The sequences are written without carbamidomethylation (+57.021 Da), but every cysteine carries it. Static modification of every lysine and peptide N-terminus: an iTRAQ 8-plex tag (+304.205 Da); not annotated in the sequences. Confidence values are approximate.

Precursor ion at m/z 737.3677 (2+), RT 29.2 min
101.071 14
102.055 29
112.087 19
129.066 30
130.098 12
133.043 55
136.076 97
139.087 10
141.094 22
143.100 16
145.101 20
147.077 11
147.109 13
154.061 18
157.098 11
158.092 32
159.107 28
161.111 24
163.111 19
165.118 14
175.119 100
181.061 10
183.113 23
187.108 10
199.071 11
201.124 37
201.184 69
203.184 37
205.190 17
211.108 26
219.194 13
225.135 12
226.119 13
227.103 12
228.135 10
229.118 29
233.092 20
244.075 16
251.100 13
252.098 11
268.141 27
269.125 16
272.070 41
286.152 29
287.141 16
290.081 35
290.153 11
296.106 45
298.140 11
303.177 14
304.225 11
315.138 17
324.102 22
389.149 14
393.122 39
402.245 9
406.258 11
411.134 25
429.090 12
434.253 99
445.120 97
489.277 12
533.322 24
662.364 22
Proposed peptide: EVECYSVQR
Probability correct: 0.99
Precursor error: -1.9 ppm
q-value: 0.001
Protein match: Kelch repeat and BTB domain containing 7 (Kbtbd7, A0A8I6AT07)
Residues: 463-471
Neutral mass: 1472.721 Da
Residues whose order the peaks leave open: C4-Y5
Ions assigned:
101.071,imm(Q)
102.055,imm(E)
112.087,imm(R-NH3)
133.043,imm(C(cam))
136.076,imm(Y)
158.092,y1-NH3+
175.119,y1+
286.152,y2-NH3+
303.177,y2+
389.149,internal VEC
393.122,internal CYS-H2O
402.245,y3+
406.258,a1+
411.134,internal CYS
434.253,b1+
489.277,y4+
533.322,b2+
662.364,b3+

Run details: The sample was sourced from Rattus rattus. Sample details: material: INS-1E insulinoma cells; strain: INS-1E. Digest: trypsin. Fragmentation was carried out by HCD, with LTQ Orbitrap Velos as the instrument.